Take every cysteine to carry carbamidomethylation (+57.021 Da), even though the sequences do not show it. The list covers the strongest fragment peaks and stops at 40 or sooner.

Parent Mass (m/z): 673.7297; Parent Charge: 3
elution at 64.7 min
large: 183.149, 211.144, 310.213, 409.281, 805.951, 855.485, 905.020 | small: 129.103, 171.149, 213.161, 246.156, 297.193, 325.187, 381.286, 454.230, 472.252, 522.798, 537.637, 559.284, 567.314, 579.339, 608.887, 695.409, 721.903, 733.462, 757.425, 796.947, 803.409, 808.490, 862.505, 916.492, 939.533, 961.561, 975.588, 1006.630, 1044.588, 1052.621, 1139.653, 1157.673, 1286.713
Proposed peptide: PIVVPAGVELKIMLSPEAR, 99%
Formula: C92H159N23O25S; Precursor error: +3.7 ppm; Matched intensity: 96%; Bond coverage: 14 of 18; Source protein: NAD kinase (NADK, O95544); Species: Homo sapiens; Observed mass: 2018.167 Da
Peaks accounted for: 183.149 -> a2, 211.144 -> b2, 213.161 -> IV internal, 246.156 -> y2, 310.213 -> b3, 325.187 -> VPAG internal, 381.286 -> a4, 409.281 -> b4, 454.230 -> PAGVE internal, 472.252 -> y4, 522.798 -> y9(2+), 559.284 -> y5, 567.314 -> PAGVEL internal, 579.339 -> y10(2+), 608.887 -> b12(2+), 721.903 -> y13(2+), 733.462 -> b8, 757.425 -> y14(2+), 796.947 -> y15-18(2+), 803.409 -> y7, 805.951 -> y15(2+), 855.485 -> y16(2+), 862.505 -> b9, 905.020 -> y17(2+), 916.492 -> y8, 961.561 -> y18(2+), 975.588 -> b10, 1044.588 -> y9, 1139.653 -> y10-18, 1157.673 -> y10, 1286.713 -> y11

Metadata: The sample analysed here came from Homo sapiens. Proteolytic enzyme: trypsin. Fragmentation mode: HCD.